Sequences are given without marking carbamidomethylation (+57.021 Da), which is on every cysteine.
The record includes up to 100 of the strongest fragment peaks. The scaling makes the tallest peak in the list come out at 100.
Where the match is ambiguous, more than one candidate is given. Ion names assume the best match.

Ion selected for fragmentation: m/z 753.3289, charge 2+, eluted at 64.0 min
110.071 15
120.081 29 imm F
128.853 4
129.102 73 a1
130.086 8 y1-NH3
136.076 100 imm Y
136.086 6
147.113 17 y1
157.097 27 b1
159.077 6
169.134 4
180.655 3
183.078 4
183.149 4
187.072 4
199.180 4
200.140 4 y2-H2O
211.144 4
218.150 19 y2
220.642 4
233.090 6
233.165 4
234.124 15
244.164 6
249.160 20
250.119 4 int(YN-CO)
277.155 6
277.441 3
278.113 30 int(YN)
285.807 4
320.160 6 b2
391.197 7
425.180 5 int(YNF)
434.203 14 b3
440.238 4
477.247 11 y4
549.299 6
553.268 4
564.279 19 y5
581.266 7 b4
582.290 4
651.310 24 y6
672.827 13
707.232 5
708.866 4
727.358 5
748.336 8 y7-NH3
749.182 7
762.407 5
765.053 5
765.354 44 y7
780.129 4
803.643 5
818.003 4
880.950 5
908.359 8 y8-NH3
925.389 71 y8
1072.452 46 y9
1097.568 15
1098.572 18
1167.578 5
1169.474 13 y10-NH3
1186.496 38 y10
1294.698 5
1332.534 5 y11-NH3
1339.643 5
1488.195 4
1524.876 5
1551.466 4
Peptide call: [+43.0058]-LYNFCNSSCVAK
Conf.: very strong
Calculated monoisotopic mass: 1504.6439 Da; Matched intensity: 70%; Protein's organism: Homo sapiens; Residues whose order the peaks leave open: C9-V10

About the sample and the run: The sample material stems from Homo sapiens. Experimental condition: strain: U2OS; treatment: hydroxyurea; time: 2 h; extract: His10-SUMO-2 conjugate purification (denaturing). Protein digestion was performed with trypsin. Note that fragmentation was by HCD.